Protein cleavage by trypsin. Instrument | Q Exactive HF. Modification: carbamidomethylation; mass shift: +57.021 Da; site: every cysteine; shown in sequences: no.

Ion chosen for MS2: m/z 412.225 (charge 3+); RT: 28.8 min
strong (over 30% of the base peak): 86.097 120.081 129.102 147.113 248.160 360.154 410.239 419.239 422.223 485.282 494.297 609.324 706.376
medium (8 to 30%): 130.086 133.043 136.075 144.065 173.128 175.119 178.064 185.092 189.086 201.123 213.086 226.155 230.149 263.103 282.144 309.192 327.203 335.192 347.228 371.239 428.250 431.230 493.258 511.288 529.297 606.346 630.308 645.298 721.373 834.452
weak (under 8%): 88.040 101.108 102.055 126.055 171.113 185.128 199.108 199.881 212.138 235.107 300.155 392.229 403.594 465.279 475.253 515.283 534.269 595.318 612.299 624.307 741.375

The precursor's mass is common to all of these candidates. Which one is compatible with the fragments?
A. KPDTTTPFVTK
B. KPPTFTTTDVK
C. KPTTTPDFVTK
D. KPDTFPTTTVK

Option C: KPTTTPDFVTK.

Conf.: 99%
Annotation: 88.040 Imm-D, 101.108 a1, 120.081 Imm-F, 129.102 y1-18, 130.086 y1-17, 147.113 y1, 226.155 b2, 230.149 y2-18, 248.160 y2, 282.144 int PTT-18, 300.155 int PTT, 309.192 b3-18, 327.203 b3, 347.228 y3, 360.154 int PDF, 410.239 b4-18, 428.250 b4, 494.297 y4, 511.288 b5-18, 529.297 b5, 609.324 y5, 706.376 y6, 741.375 b7
Another precursor seems to contribute: DTGKLDLASSTK [z=3] - 335.192 y3, 422.223 y4, 493.258 y5, 515.283 b5, 606.346 y6, 630.308 b6, 721.373 y7, 834.452 y8